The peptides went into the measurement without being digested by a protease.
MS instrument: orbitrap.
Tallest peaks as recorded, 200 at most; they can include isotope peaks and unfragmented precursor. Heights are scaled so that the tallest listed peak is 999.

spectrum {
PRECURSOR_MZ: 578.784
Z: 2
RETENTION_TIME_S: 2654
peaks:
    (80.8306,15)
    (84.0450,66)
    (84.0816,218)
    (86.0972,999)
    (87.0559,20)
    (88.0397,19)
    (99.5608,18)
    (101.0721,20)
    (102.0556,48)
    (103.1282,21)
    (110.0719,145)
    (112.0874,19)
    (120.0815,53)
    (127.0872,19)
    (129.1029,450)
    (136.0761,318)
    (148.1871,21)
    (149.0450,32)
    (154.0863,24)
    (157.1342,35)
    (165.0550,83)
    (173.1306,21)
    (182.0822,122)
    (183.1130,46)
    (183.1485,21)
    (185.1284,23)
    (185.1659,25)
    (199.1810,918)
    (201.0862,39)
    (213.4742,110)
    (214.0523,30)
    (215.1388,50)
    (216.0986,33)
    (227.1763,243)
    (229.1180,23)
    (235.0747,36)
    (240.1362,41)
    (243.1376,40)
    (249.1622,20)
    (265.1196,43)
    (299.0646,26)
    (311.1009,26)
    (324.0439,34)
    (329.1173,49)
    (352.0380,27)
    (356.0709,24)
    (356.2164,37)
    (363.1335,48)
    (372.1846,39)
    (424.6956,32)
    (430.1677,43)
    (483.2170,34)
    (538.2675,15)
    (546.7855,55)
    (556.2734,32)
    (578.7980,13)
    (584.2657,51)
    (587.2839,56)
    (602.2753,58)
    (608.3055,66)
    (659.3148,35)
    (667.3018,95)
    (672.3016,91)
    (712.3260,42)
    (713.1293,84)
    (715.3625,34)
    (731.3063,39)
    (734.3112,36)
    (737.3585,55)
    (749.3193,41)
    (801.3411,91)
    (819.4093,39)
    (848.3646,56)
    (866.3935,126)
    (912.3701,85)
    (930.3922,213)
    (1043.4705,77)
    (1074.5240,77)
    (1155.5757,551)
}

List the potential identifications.
LLEEKNTM(ox)Y - near certain

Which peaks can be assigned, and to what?
84.0450 imm(E-H2O), 84.0816 imm(K-NH3), 86.0972 imm(L/I), 87.0559 imm(N), 102.0556 imm(E), 136.0761 imm(Y), 182.0822 y1, 199.1810 a2, 216.0986 internal NT, 227.1763 b2, 265.1196 y2-CH4SO, 329.1173 y2, 356.2164 b3, 363.1335 internal NTM(ox), 430.1677 y3, 546.7855 prec-CH4SO 2+, 608.3055 y5-CH4SO, 672.3016 y5, 801.3411 y6, 866.3935 y7-CH4SO, 912.3701 y7-H2O, 930.3922 y7, 1043.4705 y8